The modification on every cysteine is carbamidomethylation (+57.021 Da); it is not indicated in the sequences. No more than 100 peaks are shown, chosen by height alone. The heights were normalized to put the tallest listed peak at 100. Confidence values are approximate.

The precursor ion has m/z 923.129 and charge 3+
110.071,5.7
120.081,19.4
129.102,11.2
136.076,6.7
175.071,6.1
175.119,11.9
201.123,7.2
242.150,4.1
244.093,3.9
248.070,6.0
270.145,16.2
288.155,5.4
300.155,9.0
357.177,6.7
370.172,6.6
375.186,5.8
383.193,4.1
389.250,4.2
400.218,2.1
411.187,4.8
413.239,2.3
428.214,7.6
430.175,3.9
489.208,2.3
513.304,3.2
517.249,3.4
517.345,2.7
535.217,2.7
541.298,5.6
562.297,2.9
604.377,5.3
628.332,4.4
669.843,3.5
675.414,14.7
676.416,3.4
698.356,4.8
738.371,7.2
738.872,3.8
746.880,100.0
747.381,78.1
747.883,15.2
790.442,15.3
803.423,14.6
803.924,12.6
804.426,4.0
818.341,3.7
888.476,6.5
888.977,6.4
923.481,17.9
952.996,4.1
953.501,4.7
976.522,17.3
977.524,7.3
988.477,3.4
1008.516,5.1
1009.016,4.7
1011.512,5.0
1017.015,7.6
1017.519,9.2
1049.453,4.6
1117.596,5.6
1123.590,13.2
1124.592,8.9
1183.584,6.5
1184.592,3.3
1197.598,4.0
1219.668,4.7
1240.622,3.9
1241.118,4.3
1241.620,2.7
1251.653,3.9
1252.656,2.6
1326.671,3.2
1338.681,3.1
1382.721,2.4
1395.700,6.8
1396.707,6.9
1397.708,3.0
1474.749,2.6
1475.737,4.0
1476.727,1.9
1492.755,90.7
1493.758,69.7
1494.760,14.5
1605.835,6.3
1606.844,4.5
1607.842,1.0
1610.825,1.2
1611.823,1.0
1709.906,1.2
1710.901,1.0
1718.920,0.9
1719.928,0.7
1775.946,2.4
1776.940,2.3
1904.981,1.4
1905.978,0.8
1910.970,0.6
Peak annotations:
175.12  y1+
389.25  y3+
517.35  y4+
604.38  y5+
675.41  y6+
790.44  y7+
976.52  y8+
1123.59  y9+
562.30  y9++
1251.65  y10+
1338.68  y11+
669.84  y11++
1395.70  y12+
698.36  y12++
1492.76  y13+
746.88  y13++
1605.84  y14+
803.42  y14++
1718.92  y15+
1775.95  y16+
888.48  y16++
1904.98  y17+
953.00  y17++
1240.62  y22++
175.07  b2+
288.16  b3+
375.19  b4+
535.22  b5+
1049.45  b10+
1474.75  y13-H2O+
1475.74  y13-NH3+
738.37  y13-NH3++
1008.52  y18-NH3++
270.15  b3-H2O+
357.18  b4-H2O+
201.12  internal SL
242.15  internal LQ
248.07  internal SC
300.16  internal EGL
370.17  internal PGSQ
413.24  internal EGLI
428.21  internal LQEG
120.08  imm F
676.42  y6+ isotope
738.87  y13-NH3++ isotope
747.38  y13++ isotope
747.88  y13++ 2nd isotope
803.92  y14++ isotope
804.43  y14++ 2nd isotope
888.98  y16++ isotope
953.50  y17++ isotope
977.52  y8+ isotope
1009.02  y18-NH3++ isotope
1124.59  y9+ isotope
1241.12  y22++ isotope
1241.62  y22++ 2nd isotope
1252.66  y10+ isotope
1396.71  y12+ isotope
1397.71  y12+ 2nd isotope
1493.76  y13+ isotope
1494.76  y13+ 2nd isotope
1606.84  y14+ isotope
1607.84  y14+ 2nd isotope
1719.93  y15+ isotope
1776.94  y16+ isotope
1905.98  y17+ isotope
Top hit: SSLSCSLQEGLIPGSQFWDASKTLR (0.99)
Mods: only the fixed ones | Share of listed intensity explained: 83% | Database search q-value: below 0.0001 | Protein: DNA mismatch repair protein Msh6 (MSH6, P52701) | Residues: 611-635 | Measured neutral mass: 2766.365 Da

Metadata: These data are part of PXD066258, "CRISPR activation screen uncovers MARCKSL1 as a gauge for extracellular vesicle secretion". The sample originates from Homo sapiens. The protease used was trypsin. Acquired with HCD fragmentation.